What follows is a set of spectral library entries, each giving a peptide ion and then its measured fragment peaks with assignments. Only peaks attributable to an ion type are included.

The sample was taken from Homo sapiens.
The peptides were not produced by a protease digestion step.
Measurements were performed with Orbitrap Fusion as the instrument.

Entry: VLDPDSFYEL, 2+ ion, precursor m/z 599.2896
1066.4730, 22 = b9
937.4297, 23 = b8
870.3899, 7 = y7
774.3663, 32 = b7
756.3542, 7 = b7-H2O
739.2943, 6 = int(PDSFYE)
627.2991, 25 = b6
610.2494, 5 = int(PDSFY)
571.2781, 10 = y4
540.2673, 8 = b5
447.1868, 15 = int(PDSF)
440.1812, 5 = int(FYE)
424.2080, 16 = y3
415.1456, 9 = int(DPDS)
398.1698, 5 = int(SFY)
328.1866, 22 = b3
328.1136, 8 = int(DPD)
300.1190, 32 = int(PDS)
282.1082, 23 = int(PDS-H2O)
261.1443, 31 = y2
243.1340, 70 = y2-H2O
213.1595, 21 = b2
185.1644, 33 = a2
136.0753, 90 = imm(Y)
132.1017, 100 = y1
120.0803, 17 = imm(F)
102.0546, 26 = imm(E)
86.0961, 56 = imm(L/I)
Probability: 0.99